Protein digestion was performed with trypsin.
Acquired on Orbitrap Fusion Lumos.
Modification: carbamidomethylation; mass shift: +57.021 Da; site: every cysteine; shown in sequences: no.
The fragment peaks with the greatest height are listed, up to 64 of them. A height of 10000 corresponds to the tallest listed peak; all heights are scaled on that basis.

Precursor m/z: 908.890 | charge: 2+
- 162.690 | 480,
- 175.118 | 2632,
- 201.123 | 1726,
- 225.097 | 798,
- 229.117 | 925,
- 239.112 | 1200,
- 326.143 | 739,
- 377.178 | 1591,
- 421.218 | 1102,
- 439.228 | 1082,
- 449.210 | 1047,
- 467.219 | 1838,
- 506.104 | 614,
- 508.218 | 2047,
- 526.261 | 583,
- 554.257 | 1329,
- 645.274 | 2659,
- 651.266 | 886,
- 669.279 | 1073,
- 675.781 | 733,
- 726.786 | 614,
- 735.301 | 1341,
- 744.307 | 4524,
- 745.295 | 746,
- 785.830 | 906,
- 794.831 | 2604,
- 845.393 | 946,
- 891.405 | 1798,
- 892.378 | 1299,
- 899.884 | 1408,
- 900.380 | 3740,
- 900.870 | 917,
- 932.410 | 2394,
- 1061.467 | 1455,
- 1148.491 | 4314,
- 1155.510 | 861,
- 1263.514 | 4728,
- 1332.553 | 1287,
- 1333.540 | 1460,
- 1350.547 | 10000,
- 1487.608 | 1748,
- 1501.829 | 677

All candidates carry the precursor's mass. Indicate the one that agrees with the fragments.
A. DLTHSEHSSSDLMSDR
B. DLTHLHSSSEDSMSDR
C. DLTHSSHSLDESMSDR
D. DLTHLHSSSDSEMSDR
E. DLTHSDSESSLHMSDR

Candidate E, DLTHSDSESSLHMSDR. For the b and y ions, the match counts are 12 for A, 11 for B, 12 for C, 10 for D and 18 for E.

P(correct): 0.99
Annotated peaks: 175.12 [y1], 201.12 [a2], 225.10 [internal-HS], 229.12 [b2], 239.11 [internal-TH], 326.14 [internal-THS], 377.18 [y3], 439.23 [a4], 449.21 [b4-H2O], 467.22 [b4], 508.22 [y4], 526.26 [a5], 554.26 [b5], 645.27 [y5], 651.27 [b6-H2O], 669.28 [b6], 675.78 [y12++], 735.30 [y13-H2O++], 744.31 [y13++], 785.83 [y14-H2O++], 794.83 [y14++], 845.39 [y7], 899.88 [prec-H2O++], 900.38 [prec-NH3++], 932.41 [y8], 1061.47 [y9], 1148.49 [y10], 1263.51 [y11], 1332.55 [y12-H2O], 1333.54 [y12-NH3], 1350.55 [y12], 1487.61 [y13]